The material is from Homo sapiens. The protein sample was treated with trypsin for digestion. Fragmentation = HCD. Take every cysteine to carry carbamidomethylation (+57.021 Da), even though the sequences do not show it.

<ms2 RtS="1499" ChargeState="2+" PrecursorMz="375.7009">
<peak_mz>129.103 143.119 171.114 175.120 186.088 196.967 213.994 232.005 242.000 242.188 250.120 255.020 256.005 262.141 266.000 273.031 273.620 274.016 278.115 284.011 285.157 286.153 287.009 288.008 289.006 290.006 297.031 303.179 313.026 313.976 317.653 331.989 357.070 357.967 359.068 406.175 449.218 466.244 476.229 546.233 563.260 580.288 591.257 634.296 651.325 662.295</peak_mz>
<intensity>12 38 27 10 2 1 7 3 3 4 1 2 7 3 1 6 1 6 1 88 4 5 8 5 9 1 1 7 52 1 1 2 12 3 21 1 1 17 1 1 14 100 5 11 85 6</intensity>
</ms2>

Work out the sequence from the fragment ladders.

The precursor is at m/z 375.7009, its charge is 2+, and its neutral mass is 749.387 Da.

Reading from the C-terminal end, the y series starts at water plus a proton (19.018):
y1 175.120: +156.102 = R
y2 303.179: +128.059 = Q
y3 466.244: +163.065 = Y
y4 580.288: +114.044 = N
y5 651.325: +71.037 = A
From the last y ion up to MH+: 99.07 = V

b ladder as read from the N-terminus, with a proton (1.007) as the base:
b2 171.114: +170.107 = perhaps A + V, or G + L/I (order unknown)
b3 285.157: +114.043 = N
Spacing between the final b ion and MH+ minus water: 447.23 = a stretch that the mass alone does not identify

It matches VANYQR, which is 749.382 Da by calculation.

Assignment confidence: 0.99
Peak labels: a2 at 143.12 | b2 at 171.11 | y1 at 175.12 | internal AN at 186.09 | internal NY-CO at 250.12 | internal NY at 278.12 | b3 at 285.16 | y2-NH3 at 286.15 | y2 at 303.18 | y5-NH3++ at 317.65 | internal NYQ at 406.18 | y3-NH3 at 449.22 | y3 at 466.24 | y4-NH3 at 563.26 | y4 at 580.29 | y5-NH3 at 634.30 | y5 at 651.33